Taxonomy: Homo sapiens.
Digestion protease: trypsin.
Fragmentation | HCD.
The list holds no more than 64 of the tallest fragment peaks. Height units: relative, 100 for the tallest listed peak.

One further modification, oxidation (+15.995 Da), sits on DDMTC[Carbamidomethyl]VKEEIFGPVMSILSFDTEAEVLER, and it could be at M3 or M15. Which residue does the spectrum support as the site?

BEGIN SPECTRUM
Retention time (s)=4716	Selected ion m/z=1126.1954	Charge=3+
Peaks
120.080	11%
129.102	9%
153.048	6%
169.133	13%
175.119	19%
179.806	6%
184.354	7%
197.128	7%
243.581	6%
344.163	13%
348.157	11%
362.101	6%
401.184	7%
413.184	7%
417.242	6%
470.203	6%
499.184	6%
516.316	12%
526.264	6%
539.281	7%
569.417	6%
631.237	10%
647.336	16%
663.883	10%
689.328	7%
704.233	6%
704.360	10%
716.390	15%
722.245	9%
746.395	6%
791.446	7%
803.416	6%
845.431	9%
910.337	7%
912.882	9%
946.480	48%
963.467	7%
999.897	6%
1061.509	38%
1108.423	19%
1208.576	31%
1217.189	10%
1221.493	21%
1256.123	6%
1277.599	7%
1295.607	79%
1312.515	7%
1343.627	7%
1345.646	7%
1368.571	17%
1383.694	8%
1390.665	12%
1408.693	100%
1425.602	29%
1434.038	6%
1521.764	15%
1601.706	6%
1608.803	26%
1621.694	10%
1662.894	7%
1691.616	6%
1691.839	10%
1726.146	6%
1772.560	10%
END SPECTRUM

Judged by b9 at 1108.423, b10 at 1221.493 and b12 at 1425.602, the fit is to M15 and not to M3. With the modification at M15, the peptide reads DDMTC[Carbamidomethyl]VKEEIFGPVM[Oxidation]SILSFDTEAEVLER.

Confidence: 0.99
Peak labels: 175.119 (y1); 417.242 (y3); 516.316 (y4); 716.390 (y6); 845.431 (y7); 946.480 (y8); 1061.509 (y9); 1208.576 (y10); 1295.607 (y11); 1408.693 (y12); 1521.764 (y13); 1608.803 (y14); 362.101 (b3); 722.245 (b6); 1108.423 (b9); 1221.493 (b10); 1368.571 (b11); 1425.602 (b12); 1621.694 (b14); 1601.706 (b28^2); 1277.599 (y11-H2O); 1390.665 (y12-H2O); 1691.839 (y15-CH4SO); 704.233 (b6-H2O); 169.133 (internal PV-CO); 197.128 (internal PV); 344.163 (internal PVM[Oxidation]); 348.157 (internal M[Oxidation]SI); 401.184 (internal GPVM[Oxidation]); 120.080 (F immonium)